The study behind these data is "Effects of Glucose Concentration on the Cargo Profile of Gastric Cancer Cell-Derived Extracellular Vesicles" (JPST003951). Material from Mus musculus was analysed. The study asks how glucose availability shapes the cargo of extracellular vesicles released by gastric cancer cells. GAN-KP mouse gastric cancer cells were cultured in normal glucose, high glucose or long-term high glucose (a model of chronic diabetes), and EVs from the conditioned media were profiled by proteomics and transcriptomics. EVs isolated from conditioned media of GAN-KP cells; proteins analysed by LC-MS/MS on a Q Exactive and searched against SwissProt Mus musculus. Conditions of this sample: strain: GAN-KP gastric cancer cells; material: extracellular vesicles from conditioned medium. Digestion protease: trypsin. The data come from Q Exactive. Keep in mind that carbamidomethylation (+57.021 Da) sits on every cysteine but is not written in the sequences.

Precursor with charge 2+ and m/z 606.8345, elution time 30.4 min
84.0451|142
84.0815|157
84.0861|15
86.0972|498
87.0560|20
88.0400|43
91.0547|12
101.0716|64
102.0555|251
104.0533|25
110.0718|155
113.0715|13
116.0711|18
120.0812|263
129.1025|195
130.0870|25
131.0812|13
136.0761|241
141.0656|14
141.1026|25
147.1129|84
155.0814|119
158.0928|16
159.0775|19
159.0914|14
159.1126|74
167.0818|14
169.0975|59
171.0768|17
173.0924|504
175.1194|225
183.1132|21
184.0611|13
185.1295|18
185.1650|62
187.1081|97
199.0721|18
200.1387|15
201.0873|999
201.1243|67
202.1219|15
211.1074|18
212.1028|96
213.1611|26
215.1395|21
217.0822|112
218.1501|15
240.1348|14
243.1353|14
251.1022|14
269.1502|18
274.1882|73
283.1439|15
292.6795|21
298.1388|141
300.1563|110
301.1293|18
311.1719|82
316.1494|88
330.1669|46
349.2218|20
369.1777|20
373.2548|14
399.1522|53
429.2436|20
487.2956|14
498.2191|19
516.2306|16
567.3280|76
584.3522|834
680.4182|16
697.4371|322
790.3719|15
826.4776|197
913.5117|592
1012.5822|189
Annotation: y1 +R = 175.12, y2 +V = 274.19, y3 +V = 373.25, y4 +N = 487.30, y5 +P = 584.35, y5^2 = 292.68, y6 +L = 697.44, y6^2 = 349.22, y7 +E = 826.48, y8 +S = 913.51, y9 +V = 1012.58, b2 +AE = 201.09, b3 +V = 300.16, b5 +SE = 516.23, y1-17 = 158.09, y5-17 = 567.33, b4-18 = 369.18, b5-18 = 498.22, a2 = 173.09, int. VS-28 = 159.11, int. VS-18 = 169.10, int. VS = 187.11, int. SE-18 = 199.07, int. PN = 212.10, int. EL-28 = 215.14, int. SE = 217.08, int. EL = 243.14, int. EVS-18 = 298.14, int. PNV = 311.17, int. EVS = 316.15, int. SEL = 330.17, imm(E-18) = 84.05, imm(L/I) = 86.10, imm(N) = 87.06, imm(E) = 102.06
Candidate: AEVSELPNVVR (0.99)
Modified residues: none
Intensity explained: 75%
Cleavages seen: 9 of 10
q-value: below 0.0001
Protein match: Glycine--tRNA ligase (Gars1, Q9CZD3)
Protein's organism: Mus musculus